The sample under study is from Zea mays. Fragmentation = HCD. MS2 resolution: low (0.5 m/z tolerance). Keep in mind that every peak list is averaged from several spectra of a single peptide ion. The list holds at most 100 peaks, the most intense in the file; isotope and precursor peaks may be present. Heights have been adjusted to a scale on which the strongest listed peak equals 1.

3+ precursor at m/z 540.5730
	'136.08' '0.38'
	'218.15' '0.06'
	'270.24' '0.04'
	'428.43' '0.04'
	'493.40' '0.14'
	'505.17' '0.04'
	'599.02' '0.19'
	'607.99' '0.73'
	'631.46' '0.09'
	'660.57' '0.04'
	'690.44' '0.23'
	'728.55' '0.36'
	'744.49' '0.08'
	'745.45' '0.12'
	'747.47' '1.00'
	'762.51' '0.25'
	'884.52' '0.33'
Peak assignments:
ion	m/z
y7	747.47
y12^2	607.99
y8	884.52
y6	690.44
y12-18^2	599.02
y9^2	493.40
b9-18^2	428.43
Rank 1: FNGSN[+0.9840]GGTHGSADLER
Reliability: tentative, 50%
Alternative assignments: FN[+0.9840]GSNGGTHGSADLER (tentative, 40%)
The fragments leave the site open.